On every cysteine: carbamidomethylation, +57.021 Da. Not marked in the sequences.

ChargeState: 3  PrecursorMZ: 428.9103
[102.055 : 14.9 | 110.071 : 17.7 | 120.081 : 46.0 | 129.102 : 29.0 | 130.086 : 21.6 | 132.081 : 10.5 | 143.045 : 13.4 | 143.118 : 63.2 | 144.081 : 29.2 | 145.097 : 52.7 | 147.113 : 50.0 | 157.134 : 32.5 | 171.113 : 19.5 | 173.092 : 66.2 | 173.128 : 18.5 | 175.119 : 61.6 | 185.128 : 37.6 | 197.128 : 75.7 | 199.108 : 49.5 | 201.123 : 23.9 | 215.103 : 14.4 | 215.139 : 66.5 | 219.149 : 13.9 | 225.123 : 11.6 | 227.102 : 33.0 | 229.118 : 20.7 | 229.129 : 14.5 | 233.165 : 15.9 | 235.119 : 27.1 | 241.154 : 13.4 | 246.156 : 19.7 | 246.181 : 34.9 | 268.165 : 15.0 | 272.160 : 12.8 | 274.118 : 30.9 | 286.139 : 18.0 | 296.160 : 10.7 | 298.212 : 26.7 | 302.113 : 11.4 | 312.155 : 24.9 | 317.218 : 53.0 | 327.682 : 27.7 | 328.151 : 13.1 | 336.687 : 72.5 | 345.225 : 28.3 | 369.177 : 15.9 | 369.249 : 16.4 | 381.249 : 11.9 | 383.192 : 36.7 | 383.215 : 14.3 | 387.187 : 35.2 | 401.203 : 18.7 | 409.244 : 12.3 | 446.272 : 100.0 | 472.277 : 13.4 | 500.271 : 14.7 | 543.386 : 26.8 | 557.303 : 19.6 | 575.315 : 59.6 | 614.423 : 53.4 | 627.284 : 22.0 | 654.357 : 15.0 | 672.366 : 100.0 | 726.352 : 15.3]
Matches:
- TAVDLLPETVAR: 0.99
PTMs: none
Precursor error: +0.4 ppm
Cleavages seen: 10 of 11
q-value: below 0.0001
Taxon: Aliivibrio salmonicida
Observed mass: 1283.709 Da
Order not shown by the fragments: T1-A2
Assignments: 446.272 = y(4), 672.366 = y(6), 336.687 = y(6)^2, 173.092 = b(2), 175.119 = y(1), 575.315 = y(5), 145.097 = a(2), 387.187 = b(4), 345.225 = y(3), 327.682 = y(6)-18^2, 246.156 = y(2), 557.303 = y(5)-18, 401.203 = internal ETVA, 286.139 = internal AVD, 369.177 = b(4)-18, 654.357 = y(6)-18, 102.055 = immonium E, 500.271 = b(5), 229.129 = y(2)-17, 472.277 = a(5), 328.151 = internal PET, 272.160 = b(3)

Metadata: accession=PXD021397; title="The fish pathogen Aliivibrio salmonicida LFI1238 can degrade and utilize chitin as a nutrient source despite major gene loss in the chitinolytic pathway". Taxonomy: Aliivibrio salmonicida LFI1238. Experimental condition: strain: LFI1238; medium: minimal medium with 1% beta-chitin as sole carbon source; time: mid-exponential phase. The sample was digested using trypsin. The spectra come from Q Exactive, and fragmentation was by HCD.